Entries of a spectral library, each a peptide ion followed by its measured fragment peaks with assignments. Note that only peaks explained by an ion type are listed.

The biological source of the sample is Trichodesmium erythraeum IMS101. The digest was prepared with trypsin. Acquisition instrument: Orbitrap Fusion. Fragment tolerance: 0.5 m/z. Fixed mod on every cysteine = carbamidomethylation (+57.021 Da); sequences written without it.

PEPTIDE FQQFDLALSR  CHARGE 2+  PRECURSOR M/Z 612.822
175.1	13	y1
258.1	6	b2-H2O
259.0	18	b2-NH3
262.1	9	y2
276.1	38	b2
375.2	10	y3
387.1	7	b3-NH3
404.1	9	b3
446.2	37	y4
447.1	11	y4 13C
466.1	11	y8-H2O(2+)
530.2	13	y9-H2O(2+)
559.2	68	y5
560.3	17	y5 13C
674.3	36	y6
675.3	12	y6 13C
821.4	73	y7
822.4	26	y7 13C
931.4	20	y8-H2O
932.4	29	y8-NH3
933.4	8	y8-NH3 13C
949.4	100	y8
950.4	38	y8 13C
1060.4	27	y9-NH3
1061.4	14	y9-NH3 13C
Probability: 0.99

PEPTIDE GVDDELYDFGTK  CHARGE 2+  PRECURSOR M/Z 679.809
129.1	83	a2 or y1-H2O
136.0	13	imm. Y
147.1	16	y1
157.0	35	b2
248.1	12	y2
272.1	15	b3
305.1	35	y3
434.2	16	y4-H2O
452.2	100	y4
453.2	25	y4 13C
498.1	8	b5-H2O
567.2	56	y5
568.2	12	y5 13C
712.2	8	y6-H2O
730.2	83	y6
731.3	26	y6 13C
843.3	52	y7
844.4	19	y7 13C
972.4	25	y8
973.3	8	y8 13C
1087.4	17	y9
1088.3	9	y9 13C
1202.5	25	y10
1203.4	14	y10 13C
Probability: 0.99

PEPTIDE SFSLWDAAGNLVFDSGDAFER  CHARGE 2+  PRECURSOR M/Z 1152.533
175.0	19	y1
207.1	18	a2
235.0	14	b2
287.1	10	y2-NH3
304.0	26	y2 or b3-H2O
322.0	18	b3
417.2	10	b4-H2O
451.1	12	y3
522.2	61	y4
523.1	26	y4 13C
781.2	100	y7
782.2	34	y7 13C
896.4	27	y8
897.4	10	y8 13C
1043.3	25	y9
1142.4	17	y10
1143.4	22	parent-H2O(2+)
1255.4	28	y11
1369.6	12	y12
1370.5	10	y12 13C
1426.6	29	y13
1427.5	29	y13 13C
1497.7	11	y14
1498.8	8	y14 13C
1551.6	10	y15-NH3
1568.5	8	y15
1683.5	13	y16
1684.7	16	y16 13C
Probability: 0.99

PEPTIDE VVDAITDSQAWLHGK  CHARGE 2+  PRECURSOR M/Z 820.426
171.1	47	a2
187.1	9	y2-NH3
199.1	28	b2
204.1	17	y2
286.2	29	a3
314.1	78	b3
323.1	8	y3-H2O
341.1	68	y3
357.2	17	a4
385.1	49	b4
386.1	8	b4 13C
437.2	6	y4-NH3
454.2	36	y4
455.2	6	y4 13C
470.2	7	a5
498.2	5	b5
571.7	5	y10(2+)
599.2	5	b6
640.3	22	y5
641.3	7	y5 13C
711.3	23	y6
712.3	8	y6 13C
839.4	9	y7
911.4	7	b9-H2O
926.4	28	y8
927.4	12	y8 13C
1041.4	29	y9
1042.4	15	y9 13C
1124.5	13	y10-H2O
1142.5	100	y10
1143.5	44	y10 13C
1255.5	23	y11
1256.5	11	y11 13C
1326.6	7	y12
1327.6	5	y12 13C
1441.6	16	y13
1442.6	10	y13 13C
Probability: 0.99

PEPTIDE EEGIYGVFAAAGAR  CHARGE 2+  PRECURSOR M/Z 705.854
136.1	14	imm. Y
158.0	4	y1-NH3
175.1	6	y1
231.1	12	a2
241.1	34	b2-H2O
259.0	9	b2
298.1	16	b3-H2O
316.1	23	b3
357.2	4	y4-NH3
374.2	6	y4
401.0	8	a4
411.1	8	b4-H2O
429.2	5	b4
445.2	13	y5
446.1	4	y5 13C
499.2	5	y6-NH3
516.2	28	y6
517.1	7	y6 13C
574.2	7	b5-H2O
646.3	4	y7-NH3
663.3	56	y7
664.2	13	y7 13C
762.3	14	y8
763.3	8	y8 13C
819.4	80	y9
820.3	30	y9 13C
965.3	5	y10-NH3
982.4	100	y10
1095.5	4	y11
1152.5	15	y12
1153.5	11	y12 13C
Probability: 0.99

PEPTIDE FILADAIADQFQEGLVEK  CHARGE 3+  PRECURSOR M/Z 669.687
147.0	20	y1
233.1	100	a2
258.0	62	y2-H2O
261.0	55	b2
276.1	41	y2
374.1	15	b3
375.1	32	y3
445.2	22	b4
542.2	11	b5-H2O
545.2	69	y5
546.2	27	y5 13C
560.2	16	b5
603.2	15	b11(2+)
613.2	13	b6-H2O
631.2	50	b6
656.2	16	y6-H2O
674.2	44	y6
675.3	24	y6 13C
744.3	15	b7
784.3	13	y7-H2O
785.3	63	y7-NH3
786.3	26	y7-NH3 13C
802.3	36	y7
949.4	31	y8
1060.4	23	y9-NH3
1077.4	11	y9
1192.4	14	y10
1263.5	17	y11
Probability: 0.99